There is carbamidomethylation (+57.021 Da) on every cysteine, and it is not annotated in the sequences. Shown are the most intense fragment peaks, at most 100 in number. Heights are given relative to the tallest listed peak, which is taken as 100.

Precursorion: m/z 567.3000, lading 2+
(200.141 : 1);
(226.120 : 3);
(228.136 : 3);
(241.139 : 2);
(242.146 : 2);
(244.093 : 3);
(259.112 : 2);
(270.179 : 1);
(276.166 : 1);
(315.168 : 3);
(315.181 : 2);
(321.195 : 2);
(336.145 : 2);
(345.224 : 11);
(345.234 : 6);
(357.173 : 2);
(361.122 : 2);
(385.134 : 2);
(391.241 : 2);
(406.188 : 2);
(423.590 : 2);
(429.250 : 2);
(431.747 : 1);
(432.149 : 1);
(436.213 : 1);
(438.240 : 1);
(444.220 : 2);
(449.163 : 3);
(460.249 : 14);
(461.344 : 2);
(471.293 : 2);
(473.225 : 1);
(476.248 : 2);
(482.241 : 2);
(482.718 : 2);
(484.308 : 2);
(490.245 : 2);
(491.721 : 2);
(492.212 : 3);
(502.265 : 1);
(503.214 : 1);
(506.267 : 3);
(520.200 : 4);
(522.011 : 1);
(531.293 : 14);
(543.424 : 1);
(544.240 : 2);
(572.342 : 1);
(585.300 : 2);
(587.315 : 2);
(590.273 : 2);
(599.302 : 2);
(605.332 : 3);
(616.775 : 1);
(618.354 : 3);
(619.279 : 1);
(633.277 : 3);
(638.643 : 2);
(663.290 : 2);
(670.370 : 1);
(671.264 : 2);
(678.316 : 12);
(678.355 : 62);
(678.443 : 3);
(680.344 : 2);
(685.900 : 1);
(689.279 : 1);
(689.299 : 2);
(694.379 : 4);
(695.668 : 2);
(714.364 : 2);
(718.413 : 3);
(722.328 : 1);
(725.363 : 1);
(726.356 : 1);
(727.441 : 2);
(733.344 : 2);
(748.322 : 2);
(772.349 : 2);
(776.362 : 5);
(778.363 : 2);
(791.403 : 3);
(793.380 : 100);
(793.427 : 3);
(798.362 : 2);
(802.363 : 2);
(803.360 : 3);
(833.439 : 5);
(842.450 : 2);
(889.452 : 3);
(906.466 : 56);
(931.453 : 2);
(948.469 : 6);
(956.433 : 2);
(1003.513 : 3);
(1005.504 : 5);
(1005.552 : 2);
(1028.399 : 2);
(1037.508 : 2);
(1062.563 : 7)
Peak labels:
345.224 y3 +AVR
460.249 y4 +D
531.293 y5 +A
678.355 y6 +F
793.380 y7 +D
906.466 y8 +I
1005.552 y9 +V
1062.563 y10 +G
228.136 b3 +AGV
776.362 y7-NH3
889.452 y8-NH3
438.240 b5-H2O
585.300 b6-H2O
200.141 a3
270.179 int GVI
Top candidate: AGVIDFADAVR
Match probability: 99%
Modifications: none
Elemental formula: C50H80N14O16
Precursor mass error: -2.0 ppm
Intensity explained: 60%
Backbone bonds with an ion: 8 of 10
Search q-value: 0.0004
From protein: Malonyl CoA-acyl carrier protein transacylase (fabD, Q8X8I7)
Taxon: Escherichia coli
Neutral mass: 1132.585 Da
Termini: one end was not made by the enzyme

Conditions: The study covers Saccharomyces cerevisiae and Escherichia coli str. K-12 substr. W3110. Cleavage enzyme: trypsin. The peptides were measured on Bruker Daltonics timsTOF series.